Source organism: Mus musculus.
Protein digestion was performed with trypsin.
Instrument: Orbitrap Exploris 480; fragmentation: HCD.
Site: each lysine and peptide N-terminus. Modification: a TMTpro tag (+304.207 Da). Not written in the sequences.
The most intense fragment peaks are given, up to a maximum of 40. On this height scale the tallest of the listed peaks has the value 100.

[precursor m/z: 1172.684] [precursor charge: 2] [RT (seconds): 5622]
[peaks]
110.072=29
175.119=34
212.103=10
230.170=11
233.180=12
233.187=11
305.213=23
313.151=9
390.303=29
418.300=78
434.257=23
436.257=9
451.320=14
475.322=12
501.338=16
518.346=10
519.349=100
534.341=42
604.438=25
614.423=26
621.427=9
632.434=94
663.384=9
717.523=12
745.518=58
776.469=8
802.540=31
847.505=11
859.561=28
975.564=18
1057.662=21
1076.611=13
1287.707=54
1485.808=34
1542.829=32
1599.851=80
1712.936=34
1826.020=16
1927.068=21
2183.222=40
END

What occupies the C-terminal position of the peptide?
Arginine [R].

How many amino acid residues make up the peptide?
Number of residues: 20.

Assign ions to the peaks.
m/z 175.119: y1 +R
m/z 534.341: y4 +FVL
m/z 663.384: y5 +E
m/z 776.469: y6 +L
m/z 847.505: y7 +A
m/z 975.564: y9 +GA
m/z 1076.611: y10 +T
m/z 1287.707: y12 +PN
m/z 1485.808: y14 +PT
m/z 1542.829: y15 +G
m/z 1599.851: y16 +G
m/z 1712.936: y17 +L
m/z 1826.020: y18 +L
m/z 1927.068: y19 +T
m/z 418.300: b1 +L
m/z 519.349: b2 +T
m/z 632.434: b3 +L
m/z 745.518: b4 +L
m/z 802.540: b5 +G
m/z 859.561: b6 +G
m/z 1057.662: b8 +PT
m/z 501.338: b2-H2O
m/z 614.423: b3-H2O
m/z 390.303: a1
m/z 604.438: a3
m/z 717.523: a4
m/z 212.103: internal PN
m/z 313.151: internal TPN
m/z 305.213: tag ion

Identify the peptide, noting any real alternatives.
LTLLGGPTPNTGAALEFVLR (very strong)

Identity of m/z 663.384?
m/z 663.384 is identified as y5, representing the last 5 residues (EFVLR), charge 1+.

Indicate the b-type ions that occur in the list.
b1, b2, b3, b4, b5, b6 and b8.

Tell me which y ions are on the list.
y1, y4, y5, y6, y7, y9, y10, y12, y14, y15, y16, y17, y18 and y19.